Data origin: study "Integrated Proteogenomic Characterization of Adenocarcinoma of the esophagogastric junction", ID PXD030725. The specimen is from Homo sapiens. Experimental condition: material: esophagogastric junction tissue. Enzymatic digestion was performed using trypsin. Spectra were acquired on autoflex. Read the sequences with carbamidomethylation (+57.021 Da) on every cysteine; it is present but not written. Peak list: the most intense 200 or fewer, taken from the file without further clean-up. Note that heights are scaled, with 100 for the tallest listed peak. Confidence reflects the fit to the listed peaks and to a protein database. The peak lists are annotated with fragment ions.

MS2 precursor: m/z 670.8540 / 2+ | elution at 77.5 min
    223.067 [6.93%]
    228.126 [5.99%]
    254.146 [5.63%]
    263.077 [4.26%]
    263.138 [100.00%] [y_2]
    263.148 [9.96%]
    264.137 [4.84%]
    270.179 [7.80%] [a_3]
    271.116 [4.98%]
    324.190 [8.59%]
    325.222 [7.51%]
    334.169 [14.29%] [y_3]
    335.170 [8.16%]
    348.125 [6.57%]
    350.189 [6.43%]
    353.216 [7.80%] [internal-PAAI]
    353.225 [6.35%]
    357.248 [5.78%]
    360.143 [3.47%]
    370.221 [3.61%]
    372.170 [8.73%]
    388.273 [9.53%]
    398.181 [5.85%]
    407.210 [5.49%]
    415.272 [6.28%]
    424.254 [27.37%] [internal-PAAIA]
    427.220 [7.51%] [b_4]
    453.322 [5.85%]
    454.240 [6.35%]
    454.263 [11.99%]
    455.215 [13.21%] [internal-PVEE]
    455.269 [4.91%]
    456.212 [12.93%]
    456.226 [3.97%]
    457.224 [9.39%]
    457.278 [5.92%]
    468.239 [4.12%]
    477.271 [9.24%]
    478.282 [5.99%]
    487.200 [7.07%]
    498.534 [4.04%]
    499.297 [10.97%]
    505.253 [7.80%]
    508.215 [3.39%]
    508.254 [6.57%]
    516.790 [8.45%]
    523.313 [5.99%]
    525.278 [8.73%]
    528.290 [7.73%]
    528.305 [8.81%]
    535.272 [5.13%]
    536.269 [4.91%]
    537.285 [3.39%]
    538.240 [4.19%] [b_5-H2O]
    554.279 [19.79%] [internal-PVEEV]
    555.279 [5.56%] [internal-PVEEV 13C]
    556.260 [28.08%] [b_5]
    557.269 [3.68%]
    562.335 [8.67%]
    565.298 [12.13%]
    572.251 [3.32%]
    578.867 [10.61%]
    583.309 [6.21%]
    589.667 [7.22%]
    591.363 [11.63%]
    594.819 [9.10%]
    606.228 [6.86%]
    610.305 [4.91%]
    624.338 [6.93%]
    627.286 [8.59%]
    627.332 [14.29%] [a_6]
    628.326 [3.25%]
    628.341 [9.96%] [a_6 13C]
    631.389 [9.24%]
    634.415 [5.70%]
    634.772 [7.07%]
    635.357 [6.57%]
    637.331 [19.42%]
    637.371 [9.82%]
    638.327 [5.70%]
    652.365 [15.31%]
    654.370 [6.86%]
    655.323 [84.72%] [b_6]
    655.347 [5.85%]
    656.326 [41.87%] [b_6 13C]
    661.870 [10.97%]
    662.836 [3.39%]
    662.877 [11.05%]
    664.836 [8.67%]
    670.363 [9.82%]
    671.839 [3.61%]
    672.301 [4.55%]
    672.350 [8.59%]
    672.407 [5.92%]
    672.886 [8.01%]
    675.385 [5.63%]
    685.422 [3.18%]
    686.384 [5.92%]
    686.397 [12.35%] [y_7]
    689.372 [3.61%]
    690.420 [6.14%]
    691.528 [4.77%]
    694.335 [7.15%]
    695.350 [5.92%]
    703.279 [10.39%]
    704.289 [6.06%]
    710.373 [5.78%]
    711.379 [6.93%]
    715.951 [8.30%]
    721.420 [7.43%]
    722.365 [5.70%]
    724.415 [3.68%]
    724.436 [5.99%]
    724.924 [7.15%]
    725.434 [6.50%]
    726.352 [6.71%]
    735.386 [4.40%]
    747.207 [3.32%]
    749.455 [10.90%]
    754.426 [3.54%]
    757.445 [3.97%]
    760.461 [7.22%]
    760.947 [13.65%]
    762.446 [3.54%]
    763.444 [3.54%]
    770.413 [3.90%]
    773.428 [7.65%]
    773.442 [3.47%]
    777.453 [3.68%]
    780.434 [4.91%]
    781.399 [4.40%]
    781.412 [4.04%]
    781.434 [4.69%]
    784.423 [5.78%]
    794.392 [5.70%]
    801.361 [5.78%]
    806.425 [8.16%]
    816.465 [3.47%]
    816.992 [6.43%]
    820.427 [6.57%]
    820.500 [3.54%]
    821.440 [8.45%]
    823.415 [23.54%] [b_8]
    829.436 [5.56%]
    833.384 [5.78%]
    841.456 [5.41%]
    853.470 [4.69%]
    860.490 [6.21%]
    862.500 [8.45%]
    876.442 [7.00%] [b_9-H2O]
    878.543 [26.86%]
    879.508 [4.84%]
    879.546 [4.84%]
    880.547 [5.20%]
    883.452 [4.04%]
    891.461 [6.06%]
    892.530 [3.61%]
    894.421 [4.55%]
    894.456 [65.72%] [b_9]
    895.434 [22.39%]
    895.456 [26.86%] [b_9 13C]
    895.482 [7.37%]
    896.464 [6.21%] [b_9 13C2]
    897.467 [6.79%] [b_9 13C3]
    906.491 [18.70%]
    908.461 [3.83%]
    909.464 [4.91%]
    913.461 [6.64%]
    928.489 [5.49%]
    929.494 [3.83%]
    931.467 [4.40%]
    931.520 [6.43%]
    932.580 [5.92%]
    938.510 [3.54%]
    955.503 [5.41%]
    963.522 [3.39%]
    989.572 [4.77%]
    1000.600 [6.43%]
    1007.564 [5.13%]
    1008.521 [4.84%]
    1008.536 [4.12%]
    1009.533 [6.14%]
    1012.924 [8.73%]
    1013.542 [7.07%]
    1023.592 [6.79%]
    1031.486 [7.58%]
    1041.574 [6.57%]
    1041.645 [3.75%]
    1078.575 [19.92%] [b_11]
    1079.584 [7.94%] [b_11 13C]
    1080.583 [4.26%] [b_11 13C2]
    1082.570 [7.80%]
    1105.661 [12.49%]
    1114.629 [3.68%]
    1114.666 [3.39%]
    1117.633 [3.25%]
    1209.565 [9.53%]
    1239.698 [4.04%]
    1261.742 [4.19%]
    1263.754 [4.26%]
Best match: TPVEEVPAAIAPF, near certain, 99%
Molecular formula: C63H97N13O19
Calculated monoisotopic mass: 1339.7024 Da
Explained intensity: 33%
Bond coverage: 7 of 12
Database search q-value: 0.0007
Source protein: Splicing factor 3B subunit 3 (SF3B3, Q15393)
Species: Homo sapiens
Precursor neutral mass: 1339.693 Da
Order not fixed by the main ion series: T1-E4, P7-A8, P12-F13